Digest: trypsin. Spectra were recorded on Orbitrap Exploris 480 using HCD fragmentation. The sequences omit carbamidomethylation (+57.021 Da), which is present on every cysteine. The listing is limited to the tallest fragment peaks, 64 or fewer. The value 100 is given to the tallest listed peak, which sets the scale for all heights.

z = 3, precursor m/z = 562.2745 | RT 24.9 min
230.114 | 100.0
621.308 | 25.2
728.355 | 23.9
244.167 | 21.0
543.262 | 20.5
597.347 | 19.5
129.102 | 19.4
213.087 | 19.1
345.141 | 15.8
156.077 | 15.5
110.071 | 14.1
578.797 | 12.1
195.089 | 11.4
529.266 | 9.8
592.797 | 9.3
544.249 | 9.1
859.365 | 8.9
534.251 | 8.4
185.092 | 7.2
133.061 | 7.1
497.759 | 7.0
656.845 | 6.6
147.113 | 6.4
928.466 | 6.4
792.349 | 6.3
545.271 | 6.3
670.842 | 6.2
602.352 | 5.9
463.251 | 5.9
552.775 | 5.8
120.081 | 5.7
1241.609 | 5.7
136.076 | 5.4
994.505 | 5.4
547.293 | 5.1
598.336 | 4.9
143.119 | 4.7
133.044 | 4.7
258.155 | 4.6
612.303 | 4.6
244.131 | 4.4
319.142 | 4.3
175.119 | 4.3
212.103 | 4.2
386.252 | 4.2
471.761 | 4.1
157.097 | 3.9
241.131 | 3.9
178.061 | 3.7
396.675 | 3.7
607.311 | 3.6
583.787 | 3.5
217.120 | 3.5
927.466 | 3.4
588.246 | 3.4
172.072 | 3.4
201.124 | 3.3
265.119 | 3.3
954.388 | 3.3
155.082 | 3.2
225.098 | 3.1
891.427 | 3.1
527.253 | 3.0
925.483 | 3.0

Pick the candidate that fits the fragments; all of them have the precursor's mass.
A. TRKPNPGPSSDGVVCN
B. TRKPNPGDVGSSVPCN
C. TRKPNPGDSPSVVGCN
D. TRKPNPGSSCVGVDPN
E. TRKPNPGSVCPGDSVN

Option D: TRKPNPGSSCVGVDPN. In terms of matched b and y ions, the counts are 4 for A, 4 for B, 4 for C, 14 for D and 4 for E.

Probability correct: 99%
What each peak is: 129.102 internal-VG-CO, 133.044 immonium C(cam), 133.061 y1+, 155.082 internal-PG, 157.097 internal-VG, 212.103 y2-H2O+, 213.087 y2-NH3+, 230.114 y2+, 241.131 b2-NH3+, 258.155 b2+, 345.141 y3+, 386.252 b3+, 463.251 b9++, 534.251 b10-H2O++, 543.262 b10++, 583.787 b11-H2O++, 588.246 internal-PGSSCV, 592.797 b11++, 597.347 b5+, 612.303 b12-H2O++, 621.308 b12++, 670.842 b13++, 728.355 b14++, 925.483 b9+, 1241.609 b12+